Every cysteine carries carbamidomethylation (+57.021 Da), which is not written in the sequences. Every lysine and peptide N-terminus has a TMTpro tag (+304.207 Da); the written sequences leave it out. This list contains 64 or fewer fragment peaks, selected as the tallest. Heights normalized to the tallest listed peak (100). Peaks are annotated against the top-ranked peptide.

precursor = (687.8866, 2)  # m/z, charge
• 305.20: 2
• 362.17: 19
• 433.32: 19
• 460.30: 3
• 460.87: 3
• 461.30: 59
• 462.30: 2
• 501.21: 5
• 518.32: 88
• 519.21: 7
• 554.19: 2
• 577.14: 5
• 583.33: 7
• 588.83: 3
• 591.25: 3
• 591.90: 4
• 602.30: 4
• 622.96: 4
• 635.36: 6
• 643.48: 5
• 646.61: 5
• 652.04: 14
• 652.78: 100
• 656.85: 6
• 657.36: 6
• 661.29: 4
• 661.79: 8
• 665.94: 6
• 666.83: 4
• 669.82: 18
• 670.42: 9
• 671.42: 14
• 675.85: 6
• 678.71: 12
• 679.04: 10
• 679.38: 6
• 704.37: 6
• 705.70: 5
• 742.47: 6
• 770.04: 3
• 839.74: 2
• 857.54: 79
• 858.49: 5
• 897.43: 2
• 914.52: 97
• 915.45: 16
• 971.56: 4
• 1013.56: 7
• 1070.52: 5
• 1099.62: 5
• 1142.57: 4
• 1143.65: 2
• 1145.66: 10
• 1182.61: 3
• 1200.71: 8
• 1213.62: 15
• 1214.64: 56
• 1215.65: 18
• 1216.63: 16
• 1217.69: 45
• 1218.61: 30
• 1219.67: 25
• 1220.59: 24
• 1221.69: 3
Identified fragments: 518.32 is y4, 704.37 is y6, 914.52 is y8, 1013.56 is y9, 362.17 is b1, 461.30 is b2, 671.42 is b4, 742.47 is b5, 857.54 is b6, 971.56 is b7, 1099.62 is b8, 1200.71 is b9, 501.21 is y4-NH3, 897.43 is y8-NH3, 1182.61 is b9-H2O, 433.32 is a2, 643.48 is a4, 678.71 is parent-H2O^2+, 462.30 is b2 isotope, 519.21 is y4 isotope, 858.49 is b6 isotope, 915.45 is y8 isotope
Possible sequences:
  GVPIADNQTR, high, 99%
PTMs: only the fixed ones; Molecular formula: C52[13C]7H100N16[15N]2O19; Calculated monoisotopic mass: 1373.7588 Da; Share of listed intensity explained: 48%; Precursor neutral mass: 1373.759 Da

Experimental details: In terms of species, the sample is from Streptomyces formicae. Experimental condition: material: whole-cell biomass; medium: SFM agar; time: 5 days growth. Cleavage enzyme: trypsin. Which instrument and fragmentation? Orbitrap Eclipse and CID. Low-resolution MS/MS; allow 0.5 m/z on fragment masses.